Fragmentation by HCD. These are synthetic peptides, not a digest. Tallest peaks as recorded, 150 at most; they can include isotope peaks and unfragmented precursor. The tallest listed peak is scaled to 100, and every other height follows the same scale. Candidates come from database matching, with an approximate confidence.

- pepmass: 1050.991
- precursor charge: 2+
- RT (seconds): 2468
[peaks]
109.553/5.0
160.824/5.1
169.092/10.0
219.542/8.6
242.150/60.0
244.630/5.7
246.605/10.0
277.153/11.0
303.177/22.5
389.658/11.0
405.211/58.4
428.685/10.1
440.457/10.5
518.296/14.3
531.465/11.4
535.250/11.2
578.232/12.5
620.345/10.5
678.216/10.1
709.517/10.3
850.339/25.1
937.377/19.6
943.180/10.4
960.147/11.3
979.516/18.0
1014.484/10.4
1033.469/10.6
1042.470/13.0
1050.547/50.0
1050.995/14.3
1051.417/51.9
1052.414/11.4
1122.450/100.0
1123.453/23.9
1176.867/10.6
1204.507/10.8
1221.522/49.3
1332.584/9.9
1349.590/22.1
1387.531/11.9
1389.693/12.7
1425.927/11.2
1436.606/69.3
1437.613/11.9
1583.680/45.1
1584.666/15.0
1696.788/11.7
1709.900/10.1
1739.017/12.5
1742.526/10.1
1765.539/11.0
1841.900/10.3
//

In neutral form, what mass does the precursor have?
Result 2099.967 Da; calc: (m/z − 1.00728) × 2.

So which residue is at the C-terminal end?
R, that is, arginine.

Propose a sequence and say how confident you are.
1. LQYLFSQVANSGSQC[Carbamidomethyl]DQR	99%

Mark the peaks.
242.150: b2
277.153: int YL
303.177: y2
405.211: b3
518.296: b4
578.232: y4
850.339: y7
937.377: y8
979.516: b8
1042.470: parent-NH3++
1050.995: parent++
1122.450: y10
1123.453: y10 M+1
1204.507: y11-NH3
1221.522: y11
1349.590: y12
1436.606: y13
1437.613: y13 M+1
1583.680: y14
1696.788: y15

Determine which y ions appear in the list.
y2, y4, y7, y8, y10, y11, y12, y13, y14 and y15.

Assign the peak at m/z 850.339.
m/z 850.339 corresponds to y7, i.e. the last 7 residues (GSQCDQR), charge 1+.